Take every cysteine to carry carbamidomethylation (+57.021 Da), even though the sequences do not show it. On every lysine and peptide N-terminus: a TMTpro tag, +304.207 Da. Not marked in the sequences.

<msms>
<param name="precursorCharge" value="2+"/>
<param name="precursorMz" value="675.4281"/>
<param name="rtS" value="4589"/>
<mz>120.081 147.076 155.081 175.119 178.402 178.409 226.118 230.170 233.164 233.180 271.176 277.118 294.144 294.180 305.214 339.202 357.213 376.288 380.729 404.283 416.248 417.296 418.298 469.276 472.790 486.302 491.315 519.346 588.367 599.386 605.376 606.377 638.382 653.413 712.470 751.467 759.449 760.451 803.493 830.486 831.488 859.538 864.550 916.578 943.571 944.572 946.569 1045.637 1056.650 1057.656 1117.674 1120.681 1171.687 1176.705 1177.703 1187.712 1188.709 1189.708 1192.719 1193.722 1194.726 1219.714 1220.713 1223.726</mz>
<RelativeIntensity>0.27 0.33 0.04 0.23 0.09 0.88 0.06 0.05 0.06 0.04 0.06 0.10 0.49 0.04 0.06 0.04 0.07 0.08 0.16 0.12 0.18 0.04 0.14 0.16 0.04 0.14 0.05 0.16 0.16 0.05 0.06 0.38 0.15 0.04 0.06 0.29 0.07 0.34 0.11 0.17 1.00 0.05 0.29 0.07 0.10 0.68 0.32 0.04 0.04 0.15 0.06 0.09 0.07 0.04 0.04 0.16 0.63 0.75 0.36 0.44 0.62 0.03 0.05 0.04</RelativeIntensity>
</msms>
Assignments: 175.119 (y1), 486.302 (y4), 599.386 (y5), 712.470 (y6), 859.538 (y7), 946.569 (y8), 404.283 (b1), 491.315 (b2), 638.382 (b3), 751.467 (b4), 864.550 (b5), 271.176 (y2-NH3), 469.276 (y4-NH3), 376.288 (a1), 120.081 (imm(F)), 305.214 (whole tag)
Best match: VSFLLPTLR
Probability: 99%
Modified residues: only the fixed ones
Monoisotopic mass: 1348.8403 Da
Precursor error: +1.0 ppm
Share of listed intensity explained: 19%
Backbone bonds with an ion: 6 of 8
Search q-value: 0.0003
Taxon: Homo sapiens
Precursor neutral mass: 1348.842 Da
Likely co-fragmented peptide: LTSPGALLFQ [z=2] - 147.076 (y1), 294.144 (y2), 519.346 (b2), 606.377 (b3), 760.451 (b5), 831.488 (b6), 944.572 (b7), 1057.656 (b8)

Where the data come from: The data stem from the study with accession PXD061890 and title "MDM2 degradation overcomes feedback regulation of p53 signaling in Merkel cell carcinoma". The sample is from Homo sapiens. The study tests whether degrading MDM2 (KTX-049, KT-253) activates p53 more potently than inhibiting it (DS-3032) in Merkel cell carcinoma. In this dataset, virus-positive MCC cell lines MKL-1 and WaGa were treated in triplicate with DMSO, KTX-049 or DS-3032 for 1 or 24 h. Their proteomes were profiled by TMT multiplexing, with each run being one fraction of a cell-line plex. Cleavage enzyme: trypsin. Which instrument and fragmentation? Orbitrap Fusion Lumos and HCD.